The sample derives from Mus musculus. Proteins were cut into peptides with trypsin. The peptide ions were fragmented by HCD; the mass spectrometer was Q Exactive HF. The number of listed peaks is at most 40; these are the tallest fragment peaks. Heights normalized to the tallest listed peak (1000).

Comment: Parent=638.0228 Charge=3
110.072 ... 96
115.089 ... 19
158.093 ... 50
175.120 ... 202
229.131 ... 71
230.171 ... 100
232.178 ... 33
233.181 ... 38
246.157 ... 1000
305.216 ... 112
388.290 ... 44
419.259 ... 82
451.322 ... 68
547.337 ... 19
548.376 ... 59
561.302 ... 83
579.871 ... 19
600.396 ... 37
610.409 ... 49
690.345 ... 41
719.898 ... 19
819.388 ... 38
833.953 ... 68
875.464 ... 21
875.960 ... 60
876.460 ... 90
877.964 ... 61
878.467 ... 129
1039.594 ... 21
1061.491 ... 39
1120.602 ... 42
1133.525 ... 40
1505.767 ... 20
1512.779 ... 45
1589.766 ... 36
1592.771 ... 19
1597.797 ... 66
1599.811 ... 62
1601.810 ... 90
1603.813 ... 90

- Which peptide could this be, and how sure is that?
  [TMTpro]-NK[TMTpro]NQEESIDAR
Estimated confidence: near certain, 99%

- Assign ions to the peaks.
  158.093  y1-NH3
175.120  y1
229.131  y2-NH3
246.157  y2
305.216  tag ion
419.259  b1
547.337  b4²⁺
561.302  y5
690.345  y6
719.898  b7²⁺
819.388  y7
833.953  b9²⁺
1061.491  y9

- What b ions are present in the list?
  b1, b4, b7 and b9.

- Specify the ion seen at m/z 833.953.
  The ion b9²⁺ gives the peak at m/z 833.953; it corresponds to the first 9 residues (NKNQEESID), charge 2+.

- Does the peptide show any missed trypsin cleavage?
  1, located after K2.

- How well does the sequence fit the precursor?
  Expected m/z 638.0175; deviation +8.3 ppm.